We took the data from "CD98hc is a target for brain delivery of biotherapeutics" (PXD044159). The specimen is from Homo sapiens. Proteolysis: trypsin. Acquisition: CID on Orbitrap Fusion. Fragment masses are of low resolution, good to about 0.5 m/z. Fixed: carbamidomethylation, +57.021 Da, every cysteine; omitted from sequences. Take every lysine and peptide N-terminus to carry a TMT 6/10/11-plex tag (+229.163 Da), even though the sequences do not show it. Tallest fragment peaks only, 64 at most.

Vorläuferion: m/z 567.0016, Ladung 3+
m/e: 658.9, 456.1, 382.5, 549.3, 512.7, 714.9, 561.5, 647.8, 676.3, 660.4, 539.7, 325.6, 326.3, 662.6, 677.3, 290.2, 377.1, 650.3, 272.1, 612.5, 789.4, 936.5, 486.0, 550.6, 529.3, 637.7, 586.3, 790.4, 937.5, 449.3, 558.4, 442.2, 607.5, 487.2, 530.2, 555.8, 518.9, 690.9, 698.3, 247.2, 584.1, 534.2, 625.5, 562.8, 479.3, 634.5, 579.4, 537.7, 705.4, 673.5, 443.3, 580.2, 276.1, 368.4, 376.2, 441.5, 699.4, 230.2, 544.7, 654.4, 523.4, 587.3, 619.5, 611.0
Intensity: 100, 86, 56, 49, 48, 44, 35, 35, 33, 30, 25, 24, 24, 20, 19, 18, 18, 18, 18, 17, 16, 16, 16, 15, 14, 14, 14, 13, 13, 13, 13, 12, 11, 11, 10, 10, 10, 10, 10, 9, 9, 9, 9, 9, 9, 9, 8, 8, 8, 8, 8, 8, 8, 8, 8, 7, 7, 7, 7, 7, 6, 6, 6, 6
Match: VLHALFLFQEPR (high)
Mods: only the fixed ones
Mass error: +0.6 ppm
Intensity explained: 33%
Bonds covered: 7 of 11
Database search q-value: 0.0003
Source protein: Protein TASOR (TASOR, Q9UK61)
Protein positions: 489-500
Residues the ladder does not order: V1-L2, A4-L5, Q9-E10, P11-R12
What each peak is: y2 at 272.1 | b3^2 at 290.2 | b5^2 at 382.5 | b2 at 442.2 | b6^2 at 456.1 | b7^2 at 512.7 | y4 at 529.3 | b3 at 579.4 | b8^2 at 586.3 | b4 or b9^2 at 650.3 | y5 at 676.3 | y5 M+1 at 677.3 | b10-H2O^2 at 705.4 | y6 at 789.4 | y7 at 936.5